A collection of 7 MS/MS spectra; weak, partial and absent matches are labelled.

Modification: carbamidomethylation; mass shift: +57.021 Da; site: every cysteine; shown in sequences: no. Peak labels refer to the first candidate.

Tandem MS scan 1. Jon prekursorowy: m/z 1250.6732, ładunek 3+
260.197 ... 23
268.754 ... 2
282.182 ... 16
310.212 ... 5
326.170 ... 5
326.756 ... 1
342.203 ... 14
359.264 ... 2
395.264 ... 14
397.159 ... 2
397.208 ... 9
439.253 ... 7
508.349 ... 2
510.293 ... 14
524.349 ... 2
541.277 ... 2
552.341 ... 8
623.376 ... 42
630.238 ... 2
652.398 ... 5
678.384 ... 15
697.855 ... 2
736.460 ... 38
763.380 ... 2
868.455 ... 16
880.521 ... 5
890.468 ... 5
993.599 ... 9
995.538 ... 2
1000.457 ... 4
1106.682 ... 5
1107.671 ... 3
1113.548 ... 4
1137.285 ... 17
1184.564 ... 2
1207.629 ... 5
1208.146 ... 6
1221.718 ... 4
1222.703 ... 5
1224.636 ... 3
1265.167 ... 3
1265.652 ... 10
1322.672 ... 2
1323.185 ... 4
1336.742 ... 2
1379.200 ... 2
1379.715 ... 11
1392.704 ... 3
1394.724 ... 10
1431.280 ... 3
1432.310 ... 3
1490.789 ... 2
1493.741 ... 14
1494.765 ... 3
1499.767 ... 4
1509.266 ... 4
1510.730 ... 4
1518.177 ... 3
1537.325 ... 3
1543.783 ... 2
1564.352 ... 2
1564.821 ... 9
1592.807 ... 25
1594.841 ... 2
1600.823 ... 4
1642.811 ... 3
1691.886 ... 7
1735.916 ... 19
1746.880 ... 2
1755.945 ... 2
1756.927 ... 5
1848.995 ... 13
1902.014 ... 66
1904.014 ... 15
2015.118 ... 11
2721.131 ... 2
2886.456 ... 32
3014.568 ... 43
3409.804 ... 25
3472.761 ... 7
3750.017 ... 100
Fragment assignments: 260.197 y(2), 282.182 internal-PIA, 310.212 internal-PLV, 326.170 internal-LDP, 342.203 b(3), 359.264 y(3), 395.264 internal-PIAI, 397.208 y(7)^2, 439.253 b(4), 552.341 b(5), 623.376 b(6), 678.384 y(6), 736.460 b(7), 868.455 b(16)^2, 890.468 y(8), 993.599 b(9), 1106.682 b(10), 1207.629 y(22)^2, 1221.718 b(11), 1265.167 y(23)^2, 1322.672 y(24)^2, 1336.742 b(12), 1379.200 y(25)^2, 1392.704 y(12), 1490.789 b(14)-NH3, 1493.741 y(13), 1564.352 y(28)^2, 1592.807 y(14), 1691.886 y(15), 1735.916 b(16), 1848.995 b(17), 1902.014 y(17), 2015.118 y(18), 2886.456 y(26), 3014.568 y(27), 3472.761 b(32)-H2O, 3750.017 parent
Rank 1: ILDPIAIKEIDDNGLDIPLVVTNMTRPDSMTVIK [high, 99%]
Theoretical neutral mass: 3748.9995 Da; Protein match: Putative aspartokinase (NVIE_021110, A0A060HLL3); Neutral mass: 3748.998 Da

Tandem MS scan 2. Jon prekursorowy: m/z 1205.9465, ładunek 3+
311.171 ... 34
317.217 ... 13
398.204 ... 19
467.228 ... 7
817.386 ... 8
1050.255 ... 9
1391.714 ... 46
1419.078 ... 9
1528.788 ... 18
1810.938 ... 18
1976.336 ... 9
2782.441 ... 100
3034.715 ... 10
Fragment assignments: 311.171 internal-PNV, 317.217 y(3), 398.204 internal-PNVS, 817.386 b(8)-NH3, 1391.714 y(25)^2, 2782.441 y(25)
Rank 1: SYPNVSSVPDQIDIVDVFRPSDDVLPVVMDAVK [low, 60%]
Neutral mass: 3614.818 Da

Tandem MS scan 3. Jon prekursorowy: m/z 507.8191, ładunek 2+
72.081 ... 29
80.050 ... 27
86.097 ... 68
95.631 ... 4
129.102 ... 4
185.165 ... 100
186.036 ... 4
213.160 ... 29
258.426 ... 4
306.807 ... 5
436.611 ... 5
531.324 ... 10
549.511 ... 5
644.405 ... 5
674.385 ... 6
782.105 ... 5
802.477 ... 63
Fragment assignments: 72.081 Imm-V, 86.097 Imm-L/I, 129.102 y(1)-H2O, 185.165 a(2), 213.160 b(2), 531.324 y(4), 644.405 y(5), 802.477 y(7)
Rank 1: LVSALVERK [fairly high, 90%]
Theoretical neutral mass: 1013.6233 Da; Protein match: Putative CPISPR-associated protein Cas7 (cas7-1, A0A060HS64); Neutral mass: 1013.624 Da

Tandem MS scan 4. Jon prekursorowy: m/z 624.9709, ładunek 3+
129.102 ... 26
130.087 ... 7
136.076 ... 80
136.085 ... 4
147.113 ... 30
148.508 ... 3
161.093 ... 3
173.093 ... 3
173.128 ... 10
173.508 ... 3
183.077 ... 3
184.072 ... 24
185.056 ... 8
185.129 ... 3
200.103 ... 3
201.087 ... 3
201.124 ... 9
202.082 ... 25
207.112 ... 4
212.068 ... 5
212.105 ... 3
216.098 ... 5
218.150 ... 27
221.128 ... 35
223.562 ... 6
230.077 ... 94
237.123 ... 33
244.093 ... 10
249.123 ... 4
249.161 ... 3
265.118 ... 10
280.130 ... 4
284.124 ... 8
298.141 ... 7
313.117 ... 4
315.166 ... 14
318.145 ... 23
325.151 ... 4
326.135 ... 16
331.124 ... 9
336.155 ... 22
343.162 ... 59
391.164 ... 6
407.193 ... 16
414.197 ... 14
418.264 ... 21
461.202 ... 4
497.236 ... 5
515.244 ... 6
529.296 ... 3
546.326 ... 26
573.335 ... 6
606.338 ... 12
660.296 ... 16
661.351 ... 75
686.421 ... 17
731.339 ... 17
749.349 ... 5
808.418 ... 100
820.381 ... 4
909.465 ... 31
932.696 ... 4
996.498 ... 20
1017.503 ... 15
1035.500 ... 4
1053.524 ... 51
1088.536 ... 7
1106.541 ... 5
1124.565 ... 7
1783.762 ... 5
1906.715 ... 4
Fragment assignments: 129.102 y(1)-H2O, 130.087 y(1)-NH3, 136.076 Imm-Y, 147.113 y(1), 173.093 internal-AT, 185.129 internal-LA, 200.103 internal-AAG, 201.124 y(2)-NH3, 202.082 a(2), 212.068 b(2)-H2O, 216.098 internal-QS, 218.150 y(2), 221.128 internal-TF-CO, 230.077 b(2), 237.123 internal-TY-CO, 244.093 internal-DQ, 249.123 internal-TF, 265.118 internal-TY, 313.117 internal-DQS-H2O, 315.166 a(3), 318.145 internal-ATY-H2O, 325.151 b(3)-H2O, 326.135 b(3)-NH3, 331.124 internal-DQS, 336.155 internal-ATY, 343.162 b(3), 391.164 internal-FDQ, 407.193 internal-ATYA, 414.197 b(4), 418.264 y(4), 497.236 b(5)-H2O, 515.244 b(5), 529.296 y(5)-NH3, 546.326 y(5), 660.296 b(6)-H2O, 661.351 y(6), 731.339 b(7)-H2O, 749.349 b(7), 808.418 y(7), 820.381 b(8), 909.465 y(8), 996.498 y(9), 1035.500 y(10)-H2O, 1053.524 y(10), 1106.541 y(11)-H2O, 1124.565 y(11)
Rank 1: NDLATYAAGSTFDQSLAK [high, 99%]
Theoretical neutral mass: 1871.8901 Da; Protein match: Argininosuccinate synthase (argG, A0A060HL48); Neutral mass: 1871.891 Da

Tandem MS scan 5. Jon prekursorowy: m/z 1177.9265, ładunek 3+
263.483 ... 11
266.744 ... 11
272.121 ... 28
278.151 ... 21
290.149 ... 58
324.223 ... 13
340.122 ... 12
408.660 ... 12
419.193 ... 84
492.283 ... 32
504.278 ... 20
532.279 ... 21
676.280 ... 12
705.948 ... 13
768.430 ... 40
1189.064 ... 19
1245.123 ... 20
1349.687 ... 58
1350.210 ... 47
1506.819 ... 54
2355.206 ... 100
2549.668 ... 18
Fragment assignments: 272.121 internal-AAE, 278.151 y(2), 290.149 b(3), 419.193 b(4), 492.283 y(4), 504.278 a(5), 532.279 b(5), 768.430 y(6), 1349.687 y(25)^2, 1506.819 y(13)
Rank 1: FAAELSTNPIINAGSGSEEHPTQALLDLYTIMK [fairly high, 90%]
Theoretical neutral mass: 3530.7603 Da; Protein match: Aspartate carbamoyltransferase (pyrB, A0A060HIK2); Neutral mass: 3530.758 Da

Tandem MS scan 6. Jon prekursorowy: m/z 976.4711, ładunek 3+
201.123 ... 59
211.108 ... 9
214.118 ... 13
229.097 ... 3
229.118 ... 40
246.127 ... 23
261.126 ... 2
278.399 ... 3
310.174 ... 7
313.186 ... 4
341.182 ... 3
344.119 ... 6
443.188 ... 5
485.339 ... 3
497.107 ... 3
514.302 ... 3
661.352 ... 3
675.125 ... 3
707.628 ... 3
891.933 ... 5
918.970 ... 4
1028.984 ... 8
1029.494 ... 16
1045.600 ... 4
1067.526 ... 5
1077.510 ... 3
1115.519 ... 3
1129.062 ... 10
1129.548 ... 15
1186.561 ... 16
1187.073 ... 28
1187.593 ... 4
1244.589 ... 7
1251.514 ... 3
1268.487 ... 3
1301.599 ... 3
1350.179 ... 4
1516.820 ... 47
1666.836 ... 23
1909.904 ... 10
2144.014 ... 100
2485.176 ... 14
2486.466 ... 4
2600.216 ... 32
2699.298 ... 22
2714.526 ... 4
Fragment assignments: 201.123 a(2), 211.108 b(2)-H2O, 214.118 internal-VN, 229.118 b(2), 310.174 b(3)-H2O, 313.186 internal-VVN, 344.119 internal-NND, 443.188 internal-VNND, 1028.984 y(17)^2, 1029.494 y(17)^2 13C, 1067.526 y(9), 1129.062 y(19)^2, 1186.561 y(20)^2, 1666.836 y(14), 1909.904 y(16), 2144.014 y(18), 2600.216 y(22), 2699.298 y(23)
Rank 1: EVVNNDLSFQDSLQRDYCNISALAR [fairly high, 90%]
Theoretical neutral mass: 2926.3879 Da; Protein match: LysC-like protein (NVIE_016530, A0A060HQY2); Neutral mass: 2926.391 Da

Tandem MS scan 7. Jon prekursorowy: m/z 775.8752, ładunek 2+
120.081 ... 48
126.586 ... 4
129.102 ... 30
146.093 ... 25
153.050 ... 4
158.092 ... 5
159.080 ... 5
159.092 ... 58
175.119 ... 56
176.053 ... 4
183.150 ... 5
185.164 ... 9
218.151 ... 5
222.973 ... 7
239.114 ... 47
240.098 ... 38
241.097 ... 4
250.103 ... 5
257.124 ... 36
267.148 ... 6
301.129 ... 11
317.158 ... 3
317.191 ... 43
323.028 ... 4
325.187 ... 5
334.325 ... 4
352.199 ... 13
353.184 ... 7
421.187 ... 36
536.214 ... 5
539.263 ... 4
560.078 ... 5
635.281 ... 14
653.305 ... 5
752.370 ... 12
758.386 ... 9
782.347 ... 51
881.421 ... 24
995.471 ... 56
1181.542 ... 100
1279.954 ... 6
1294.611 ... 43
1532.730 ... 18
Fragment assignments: 120.081 Imm-F, 158.092 y(1)-NH3, 159.092 Imm-W, 175.119 y(1), 239.114 b(2)-H2O, 240.098 b(2)-NH3, 257.124 b(2), 301.129 internal-WN, 352.199 b(3)-H2O, 353.184 b(3)-NH3, 421.187 y(3), 536.214 y(4), 539.263 b(4)-NH3, 635.281 y(5), 653.305 b(5)-NH3, 752.370 b(6)-NH3, 782.347 y(6), 881.421 y(7), 995.471 y(8), 1181.542 y(9)
Rank 1: QQIWNVFVDMDR [high, 99%]
Theoretical neutral mass: 1549.7347 Da; Protein match: Blue (type 1) copper domain-containing protein (NVIE_024190, A0A060HJE2); Neutral mass: 1549.736 Da

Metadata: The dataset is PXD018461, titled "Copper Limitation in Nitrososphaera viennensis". Sample origin: Nitrososphaera viennensis EN76. The proteins were cleaved with trypsin. The data come from Q Exactive Plus. The software merged each recognised isotope cluster into one peak at charge 1.